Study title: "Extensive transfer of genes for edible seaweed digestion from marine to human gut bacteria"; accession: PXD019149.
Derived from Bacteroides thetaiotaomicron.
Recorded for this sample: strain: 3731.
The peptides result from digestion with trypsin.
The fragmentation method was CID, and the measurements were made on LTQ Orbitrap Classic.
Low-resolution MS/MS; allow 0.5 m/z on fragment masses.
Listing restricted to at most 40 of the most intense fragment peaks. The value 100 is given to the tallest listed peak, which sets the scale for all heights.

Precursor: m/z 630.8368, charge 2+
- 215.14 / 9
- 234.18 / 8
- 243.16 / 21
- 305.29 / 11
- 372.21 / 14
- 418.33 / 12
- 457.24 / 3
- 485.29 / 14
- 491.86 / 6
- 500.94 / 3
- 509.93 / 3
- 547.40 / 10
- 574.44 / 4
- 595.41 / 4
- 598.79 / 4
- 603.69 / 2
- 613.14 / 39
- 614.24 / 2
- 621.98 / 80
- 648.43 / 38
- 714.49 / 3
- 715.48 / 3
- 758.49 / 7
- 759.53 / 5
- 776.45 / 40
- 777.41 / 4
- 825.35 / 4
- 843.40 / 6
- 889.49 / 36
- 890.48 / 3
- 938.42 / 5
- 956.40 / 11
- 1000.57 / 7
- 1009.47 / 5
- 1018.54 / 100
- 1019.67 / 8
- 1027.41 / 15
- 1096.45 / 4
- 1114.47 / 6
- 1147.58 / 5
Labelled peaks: 234.18 (y2) | 305.29 (y3) | 418.33 (y4) | 547.40 (y5) | 648.43 (y6) | 776.45 (y7) | 889.49 (y8) | 1018.54 (y9) | 509.93 (y9++) | 1147.58 (y10) | 574.44 (y10++) | 243.16 (b2) | 372.21 (b3) | 485.29 (b4) | 714.49 (b6) | 843.40 (b7) | 956.40 (b8) | 1027.41 (b9) | 1114.47 (b10) | 758.49 (y7-H2O) | 1000.57 (y9-H2O) | 500.94 (y9-H2O++) | 595.41 (b5-H2O) | 825.35 (b7-H2O) | 938.42 (b8-H2O) | 1009.47 (b9-H2O) | 1096.45 (b10-H2O) | 215.14 (a2) | 457.24 (a4) | 621.98 (parent-H2O++) | 777.41 (y7 isotope) | 890.48 (y8 isotope) | 1019.67 (y9 isotope)
Candidate: IEELQTELASK (confidence 99%)
Theoretical neutral mass: 1259.6609 Da; Intensity explained: 89%; Measured neutral mass: 1259.659 Da; Stretches of unproven order: none